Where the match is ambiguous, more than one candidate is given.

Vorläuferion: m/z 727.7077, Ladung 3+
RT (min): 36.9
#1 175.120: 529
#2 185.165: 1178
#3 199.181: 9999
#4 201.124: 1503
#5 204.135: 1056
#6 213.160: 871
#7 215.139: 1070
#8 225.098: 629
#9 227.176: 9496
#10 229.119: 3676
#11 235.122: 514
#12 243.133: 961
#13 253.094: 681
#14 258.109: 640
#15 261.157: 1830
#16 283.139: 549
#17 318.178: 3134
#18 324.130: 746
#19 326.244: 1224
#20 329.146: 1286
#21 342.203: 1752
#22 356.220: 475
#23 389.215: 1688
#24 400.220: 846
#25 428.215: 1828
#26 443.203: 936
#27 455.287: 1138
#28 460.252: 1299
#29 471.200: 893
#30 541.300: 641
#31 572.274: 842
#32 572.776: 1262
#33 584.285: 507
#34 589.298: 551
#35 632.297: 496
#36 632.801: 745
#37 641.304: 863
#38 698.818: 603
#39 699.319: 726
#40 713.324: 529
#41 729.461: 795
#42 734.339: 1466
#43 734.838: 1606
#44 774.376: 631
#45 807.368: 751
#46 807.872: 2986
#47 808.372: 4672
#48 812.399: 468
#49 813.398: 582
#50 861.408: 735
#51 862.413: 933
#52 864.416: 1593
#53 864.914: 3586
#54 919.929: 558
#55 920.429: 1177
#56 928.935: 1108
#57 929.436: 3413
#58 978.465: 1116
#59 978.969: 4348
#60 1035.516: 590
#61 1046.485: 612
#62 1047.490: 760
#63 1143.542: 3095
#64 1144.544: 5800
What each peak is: a2 at 199.18 | y2 at 204.14 | b2 at 227.18 | GAE internal at 258.11 | y3 at 261.16 | PGQ internal at 283.14 | y4 at 318.18 | ADH internal at 324.13 | b3 at 326.24 | GAEA internal at 329.15 | LVE internal at 342.20 | y5 at 389.22 | b4 at 455.29 | y6 at 460.25 | FADH internal at 471.20 | y14^2+ at 572.27 | y7 at 589.30 | y10 at 774.38 | y18^2+ at 807.37 | y11 at 861.41 | y13 at 1046.49 | y13 13C at 1047.49 | y14 at 1143.54
Leading candidate: LLVEIFADHPGQSGGAEAAGGGK, probability 0.99
Precursor mass error: +6.9 ppm
Backbone bonds with an ion: 14 of 22
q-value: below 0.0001
Protein: Myosin heavy chain isoform L (Mhc, A0A1B1NJ80)
Order not fixed by the main ion series: F6-H9, G11-Q12, G14-A16, G22-K23

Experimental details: Six edible insect species were profiled by nanoflow LC-MS/MS to build homology-based protein databases and detect allergens. The design compares species rather than treatments. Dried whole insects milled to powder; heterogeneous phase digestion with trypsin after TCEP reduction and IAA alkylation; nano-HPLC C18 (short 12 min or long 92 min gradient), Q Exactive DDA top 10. Conditions of this sample: material: dried whole insect powder. Digested with trypsin. These spectra were measured on Q Exactive HF.